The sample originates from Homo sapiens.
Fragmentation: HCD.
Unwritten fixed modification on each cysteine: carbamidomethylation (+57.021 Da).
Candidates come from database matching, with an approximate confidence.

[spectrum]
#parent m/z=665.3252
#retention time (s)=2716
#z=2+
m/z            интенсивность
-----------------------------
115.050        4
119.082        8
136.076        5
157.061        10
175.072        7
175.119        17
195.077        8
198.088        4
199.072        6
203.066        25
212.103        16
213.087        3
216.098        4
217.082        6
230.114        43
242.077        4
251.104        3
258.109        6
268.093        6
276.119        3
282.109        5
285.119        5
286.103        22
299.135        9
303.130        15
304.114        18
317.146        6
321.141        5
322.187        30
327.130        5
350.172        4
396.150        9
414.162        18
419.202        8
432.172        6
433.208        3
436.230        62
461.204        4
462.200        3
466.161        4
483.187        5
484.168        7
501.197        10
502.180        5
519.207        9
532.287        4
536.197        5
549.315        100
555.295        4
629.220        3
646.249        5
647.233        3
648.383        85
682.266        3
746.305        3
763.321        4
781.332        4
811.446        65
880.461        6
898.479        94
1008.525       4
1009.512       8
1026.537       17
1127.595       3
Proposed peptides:
- SDTQSYVLNFR | 0.99
Modified residues: none | Elemental formula: C58H88N16O20 | Monoisotopic mass: 1328.6361 Da | Precursor mass error: -0.2 ppm | Intensity explained: 84%
Ions assigned: 175.119 y1 | 322.187 y2 | 436.230 y3 | 549.315 y4 | 648.383 y5 | 811.446 y6 | 898.479 y7 | 1026.537 y8 | 203.066 b2 | 304.114 b3 | 432.172 b4 | 519.207 b5 | 682.266 b6 | 781.332 b7 | 419.202 y3-NH3 | 532.287 y4-NH3 | 880.461 y7-H2O | 1008.525 y8-H2O | 1009.512 y8-NH3 | 555.295 y9-H2O++ | 286.103 b3-H2O | 414.162 b4-H2O | 501.197 b5-H2O | 502.180 b5-NH3 | 763.321 b7-H2O | 175.072 a2 | 276.119 a3 | 198.088 internal-QS-H2O | 199.072 internal-DT-H2O | 212.103 internal-TQ-H2O | 216.098 internal-QS | 217.082 internal-DT | 230.114 internal-TQ | 251.104 internal-SY | 299.135 internal-TQS-H2O | 317.146 internal-TQS | 350.172 internal-SYV | 136.076 imm(Y)